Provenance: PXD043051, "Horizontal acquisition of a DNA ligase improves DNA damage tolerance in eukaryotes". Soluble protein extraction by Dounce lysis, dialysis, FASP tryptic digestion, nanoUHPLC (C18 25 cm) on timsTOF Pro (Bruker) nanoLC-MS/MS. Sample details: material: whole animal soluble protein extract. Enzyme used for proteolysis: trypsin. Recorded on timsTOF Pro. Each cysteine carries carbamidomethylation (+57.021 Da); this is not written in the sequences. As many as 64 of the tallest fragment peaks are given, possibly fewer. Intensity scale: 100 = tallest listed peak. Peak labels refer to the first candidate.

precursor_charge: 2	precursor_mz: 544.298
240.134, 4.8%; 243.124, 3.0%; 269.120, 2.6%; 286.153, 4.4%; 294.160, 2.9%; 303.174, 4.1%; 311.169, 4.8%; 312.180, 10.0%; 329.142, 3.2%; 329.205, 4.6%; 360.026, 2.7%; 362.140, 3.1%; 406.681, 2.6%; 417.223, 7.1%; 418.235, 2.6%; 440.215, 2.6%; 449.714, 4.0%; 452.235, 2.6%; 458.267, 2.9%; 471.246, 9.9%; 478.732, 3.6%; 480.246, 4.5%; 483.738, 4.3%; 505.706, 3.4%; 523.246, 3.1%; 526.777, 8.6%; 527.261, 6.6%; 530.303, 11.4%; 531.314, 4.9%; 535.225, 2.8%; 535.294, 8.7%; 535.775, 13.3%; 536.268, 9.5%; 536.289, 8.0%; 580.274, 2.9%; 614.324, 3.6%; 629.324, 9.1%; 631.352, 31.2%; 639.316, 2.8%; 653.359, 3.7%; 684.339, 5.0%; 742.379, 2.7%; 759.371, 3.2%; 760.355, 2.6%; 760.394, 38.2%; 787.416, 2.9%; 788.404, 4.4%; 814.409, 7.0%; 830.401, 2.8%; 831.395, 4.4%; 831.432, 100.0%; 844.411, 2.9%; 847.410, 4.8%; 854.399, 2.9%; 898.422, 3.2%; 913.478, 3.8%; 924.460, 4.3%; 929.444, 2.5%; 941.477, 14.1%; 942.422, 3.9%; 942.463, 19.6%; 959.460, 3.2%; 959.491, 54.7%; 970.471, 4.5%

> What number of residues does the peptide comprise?
Length: 9 residues.

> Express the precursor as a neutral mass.
Neutral mass: 1086.581 Da; formula: (m/z − 1.00728) × 2.

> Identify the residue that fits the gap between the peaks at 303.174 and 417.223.
The gap equals 114.049 and corresponds to asparagine (N), which has a residue mass of 114.043.

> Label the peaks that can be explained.
303.174	y2 +QR
417.223	y3 +N
530.303	y4 +I
631.352	y5 +T
760.394	y6 +E
831.432	y7 +A
959.491	y8 +Q
480.246	y8(2+)
913.478	b8
286.153	y2-NH3
614.324	y5-NH3
742.379	y6-H2O
814.409	y7-NH3
941.477	y8-H2O
942.463	y8-NH3
471.246	y8-H2O(2+)
240.134	b2-NH3
311.169	b3-NH3
440.215	b4-NH3
653.359	b6-H2O
535.294	precursor-H2O(2+)
535.775	precursor-NH3(2+)
329.142	QAE internal

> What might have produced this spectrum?
KQAETINQR
Confidence in the match: near certain

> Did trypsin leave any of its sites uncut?
1 (after K1).